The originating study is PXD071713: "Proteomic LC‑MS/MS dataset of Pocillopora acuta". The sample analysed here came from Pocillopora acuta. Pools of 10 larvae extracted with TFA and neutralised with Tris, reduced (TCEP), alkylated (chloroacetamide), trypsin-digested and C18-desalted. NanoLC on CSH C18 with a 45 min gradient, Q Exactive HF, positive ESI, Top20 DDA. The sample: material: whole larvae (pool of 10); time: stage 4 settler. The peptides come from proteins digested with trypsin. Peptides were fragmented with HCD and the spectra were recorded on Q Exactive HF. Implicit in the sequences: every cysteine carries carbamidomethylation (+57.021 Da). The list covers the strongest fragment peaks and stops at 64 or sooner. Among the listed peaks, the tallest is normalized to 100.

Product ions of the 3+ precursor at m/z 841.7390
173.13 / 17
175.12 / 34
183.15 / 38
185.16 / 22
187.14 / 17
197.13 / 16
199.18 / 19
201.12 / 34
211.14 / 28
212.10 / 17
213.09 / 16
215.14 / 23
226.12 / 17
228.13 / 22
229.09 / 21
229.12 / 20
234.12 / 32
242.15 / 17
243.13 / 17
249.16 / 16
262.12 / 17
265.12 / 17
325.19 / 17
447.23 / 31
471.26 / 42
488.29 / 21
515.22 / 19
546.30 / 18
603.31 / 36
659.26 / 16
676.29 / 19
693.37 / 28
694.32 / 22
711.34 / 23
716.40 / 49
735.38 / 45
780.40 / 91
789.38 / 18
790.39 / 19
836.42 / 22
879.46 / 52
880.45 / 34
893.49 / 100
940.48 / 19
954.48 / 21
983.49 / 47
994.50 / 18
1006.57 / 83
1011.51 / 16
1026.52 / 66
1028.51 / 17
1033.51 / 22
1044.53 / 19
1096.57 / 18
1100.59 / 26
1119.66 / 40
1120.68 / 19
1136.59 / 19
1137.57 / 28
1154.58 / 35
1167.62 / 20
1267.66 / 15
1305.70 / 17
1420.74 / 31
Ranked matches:
1. NNTANPVWEETLQFYLDQNVK (0.90)
Mods: none
Molecular formula: C113H167N29O37
Matched intensity: 24%
Cleavages seen: 10 of 20
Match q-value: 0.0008
Fragment ions:
ion	m/z
y4	488.29
y5	603.31
y6	716.40
y7	879.46
y8	1026.52
y9	1154.58
y10	1267.66
b2	229.09
b5	515.22
b7	711.34
y4-NH3	471.26
y9-NH3	1137.57
b7-NH3	694.32